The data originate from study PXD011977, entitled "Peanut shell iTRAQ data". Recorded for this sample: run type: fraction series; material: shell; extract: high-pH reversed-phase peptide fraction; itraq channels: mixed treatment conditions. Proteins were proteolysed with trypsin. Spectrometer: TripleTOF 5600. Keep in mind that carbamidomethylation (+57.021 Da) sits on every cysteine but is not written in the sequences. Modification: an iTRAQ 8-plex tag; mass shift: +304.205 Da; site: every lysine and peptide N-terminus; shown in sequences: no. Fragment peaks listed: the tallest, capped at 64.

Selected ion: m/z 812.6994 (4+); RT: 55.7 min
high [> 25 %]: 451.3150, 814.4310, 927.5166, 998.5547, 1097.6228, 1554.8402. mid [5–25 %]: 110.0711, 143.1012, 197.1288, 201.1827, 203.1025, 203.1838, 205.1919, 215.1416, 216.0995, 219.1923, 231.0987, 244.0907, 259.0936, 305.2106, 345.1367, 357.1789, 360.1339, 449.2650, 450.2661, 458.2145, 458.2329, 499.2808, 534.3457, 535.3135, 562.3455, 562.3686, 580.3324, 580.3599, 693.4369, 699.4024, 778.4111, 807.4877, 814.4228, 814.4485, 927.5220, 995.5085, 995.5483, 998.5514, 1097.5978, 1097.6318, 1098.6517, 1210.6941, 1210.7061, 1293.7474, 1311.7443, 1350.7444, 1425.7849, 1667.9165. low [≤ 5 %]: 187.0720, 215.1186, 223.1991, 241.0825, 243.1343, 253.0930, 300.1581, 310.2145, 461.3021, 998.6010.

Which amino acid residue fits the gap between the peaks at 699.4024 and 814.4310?
It works out to 115.0286, which fits aspartate (D) (residue mass 115.0269).

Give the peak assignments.
451.3150 y1 +K, 580.3599 y2 +E, 693.4369 y3 +L, 807.4877 y4 +N, 995.5483 y6 +GM, 449.2650 b2 +SG, 562.3455 b3 +L, 699.4024 b4 +H, 814.4310 b5 +D, 927.5220 b6 +L, 998.5547 b7 +A, 1097.6228 b8 +V, 1210.7061 b9 +L, 1311.7443 b10 +T, 1425.7849 b12 +GG, 1554.8402 b13 +E, 1667.9165 b14 +L, 1293.7474 b10-H2O, 1350.7444 b11-H2O, 534.3457 a3, 187.0720 internal GE, 203.1025 internal TE-CO, 216.0995 internal TGG, 231.0987 internal TE, 241.0825 internal EE-H2O, 243.1343 internal EL, 244.0907 internal GGE, 253.0930 internal HD, 259.0936 internal EE, 345.1367 internal TGGE, 357.1789 internal NLE, 110.0711 imm. H, 305.2106 intact tag

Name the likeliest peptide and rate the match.
SGLHDLAVLTGGELITEELGMNLEK
ID confidence: 99%
Lower-ranked matches: none in contention

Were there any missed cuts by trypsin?
No site was missed.

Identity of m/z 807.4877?
The ion y4 accounts for m/z 807.4877: the last 4 residues (NLEK), charge 1+.

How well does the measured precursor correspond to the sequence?
Using the theoretical m/z of 812.6981, one obtains an error of +1.7 ppm.